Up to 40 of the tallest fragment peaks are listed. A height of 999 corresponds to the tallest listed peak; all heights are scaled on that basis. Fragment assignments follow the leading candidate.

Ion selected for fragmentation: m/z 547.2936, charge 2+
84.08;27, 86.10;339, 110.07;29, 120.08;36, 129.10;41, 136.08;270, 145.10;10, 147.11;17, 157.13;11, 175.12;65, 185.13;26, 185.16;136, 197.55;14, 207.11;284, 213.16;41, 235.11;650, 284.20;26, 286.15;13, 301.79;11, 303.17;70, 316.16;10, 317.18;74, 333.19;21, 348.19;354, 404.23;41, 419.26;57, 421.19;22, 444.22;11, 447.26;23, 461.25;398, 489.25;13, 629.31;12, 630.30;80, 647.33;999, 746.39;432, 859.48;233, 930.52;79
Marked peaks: y(6) (647.33) | b(2) (235.11) | y(7) (746.39) | y(5) (461.25) | b(3) (348.19) | L/I immonium (86.10) | a(2) (207.11) | Y immonium (136.08) | y(8) (859.48) | int. LV-CO (185.16) | y(6)-NH3 (630.30) | y(9) (930.52) | y(1) (175.12) | a(4) (419.26) | int. LV (213.16) | y(4) (404.23) | int. AL (185.13) | int. ALV (284.20) | b(4) (447.26) | y(3) (333.19) | int. VW (286.15) | y(6)-H2O (629.31) | y(5)-NH3 (444.22) | int. AL-CO (157.13) | y(3)-NH3 (316.16)
Leading candidate: YALVWGASAR
ID confidence: very strong
Modified residues: none; Elemental formula: C51H76N14O13; Error: +0.9 ppm; Intensity explained: 93%; Bond coverage: 8 of 9; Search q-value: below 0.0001; Source protein: GTP-binding protein 1 (SMACR_07557, A0A8S8ZZU3); Location: 332-341; Organism: Sordaria macrospora; Measured neutral mass: 1092.573 Da; Residues whose order the peaks leave open: S8-A9

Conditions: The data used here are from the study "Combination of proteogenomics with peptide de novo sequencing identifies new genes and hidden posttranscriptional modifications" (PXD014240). Sample species: Sordaria macrospora. Protease: trypsin.